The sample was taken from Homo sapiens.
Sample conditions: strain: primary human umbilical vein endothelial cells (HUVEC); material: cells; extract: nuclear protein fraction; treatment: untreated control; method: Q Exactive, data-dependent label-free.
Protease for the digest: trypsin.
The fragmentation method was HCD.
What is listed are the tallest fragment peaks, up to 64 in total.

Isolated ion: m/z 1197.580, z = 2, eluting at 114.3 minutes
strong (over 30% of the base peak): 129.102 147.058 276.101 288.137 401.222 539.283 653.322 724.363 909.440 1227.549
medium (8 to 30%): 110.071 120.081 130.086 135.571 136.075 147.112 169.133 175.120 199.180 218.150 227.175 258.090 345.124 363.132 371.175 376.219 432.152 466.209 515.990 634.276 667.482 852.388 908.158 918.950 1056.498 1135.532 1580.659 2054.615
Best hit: [Carbamyl]-IIMTSSASGIYGNFGQANYSAAK
Conf.: high
Alternatives: n/a
Mods: carbamylation on the N-terminus | Molecular formula: C104H160N28O35S | Calculated monoisotopic mass: 2393.1322 Da | Bonds covered: 9 of 22 | Protein: Peroxisomal multifunctional enzyme type 2 (HSD17B4, P51659) | Protein positions: 146-168 | Residues whose order the peaks leave open: I1-M3, T4-N13, G15-Q16, S20-A21
Interpreted peaks:
b3 401.222
y6 653.322
y9 909.440
a1 129.102
y7 724.363
y5 539.283
y2 218.150
y4 376.219
imm Y 136.075
y10 1056.498
y1 147.112
y1-NH3 130.086
imm F 120.081